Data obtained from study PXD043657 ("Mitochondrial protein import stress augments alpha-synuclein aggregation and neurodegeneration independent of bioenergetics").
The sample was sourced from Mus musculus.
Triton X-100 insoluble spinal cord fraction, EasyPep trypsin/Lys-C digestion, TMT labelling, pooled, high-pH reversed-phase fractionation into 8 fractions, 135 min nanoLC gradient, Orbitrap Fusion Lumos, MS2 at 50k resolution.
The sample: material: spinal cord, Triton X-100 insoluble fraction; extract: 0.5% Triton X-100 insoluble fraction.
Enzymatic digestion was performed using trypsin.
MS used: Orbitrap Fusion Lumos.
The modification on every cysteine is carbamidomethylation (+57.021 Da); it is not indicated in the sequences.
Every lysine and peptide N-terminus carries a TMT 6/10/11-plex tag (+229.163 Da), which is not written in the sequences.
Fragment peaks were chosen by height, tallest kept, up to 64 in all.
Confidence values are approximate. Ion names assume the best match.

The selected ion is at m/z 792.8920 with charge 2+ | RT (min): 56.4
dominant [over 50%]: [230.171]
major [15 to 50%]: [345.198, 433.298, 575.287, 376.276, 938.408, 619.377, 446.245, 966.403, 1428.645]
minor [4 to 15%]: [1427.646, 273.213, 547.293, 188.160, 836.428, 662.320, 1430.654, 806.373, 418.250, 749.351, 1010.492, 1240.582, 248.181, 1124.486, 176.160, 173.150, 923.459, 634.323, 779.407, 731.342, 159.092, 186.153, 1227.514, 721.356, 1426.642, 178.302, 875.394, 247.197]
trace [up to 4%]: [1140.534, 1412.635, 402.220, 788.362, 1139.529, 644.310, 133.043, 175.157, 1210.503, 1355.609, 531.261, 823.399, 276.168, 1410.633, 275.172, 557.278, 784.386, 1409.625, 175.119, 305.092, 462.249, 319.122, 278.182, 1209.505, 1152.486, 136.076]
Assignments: C(cam) immonium at 133.043, W immonium at 159.092, intact tag at 230.171, int SGC at 305.092, b1 at 345.198, y1 at 376.276, a2 at 418.250, y2 at 433.298, b2 at 446.245, a3 at 547.293, b3-H2O at 557.278, b3 at 575.287, y3 at 619.377, a4 at 634.323, b4-H2O at 644.310, b4 at 662.320, a5 at 721.356, b5-H2O at 731.342, b5 at 749.351, y4 at 779.407, b6-H2O at 788.362, b6 at 806.373, y5 at 836.428, y6 at 923.459, a7 at 938.408, b7 at 966.403, y7 at 1010.492, a8 at 1124.486, y8 at 1139.529, y8 M+1 at 1140.534, b8 at 1152.486, b9 at 1209.505, b9 M+1 at 1210.503, y9 at 1240.582
Putative IDs:
1. DTESSGCWGK, 99%
Modified residues: only the fixed ones; Calculated monoisotopic mass: 1583.7656 Da; Bond coverage: 9 of 9; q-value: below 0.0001; Species: Mus musculus; Observed mass: 1583.769 Da; Order not shown by the fragments: none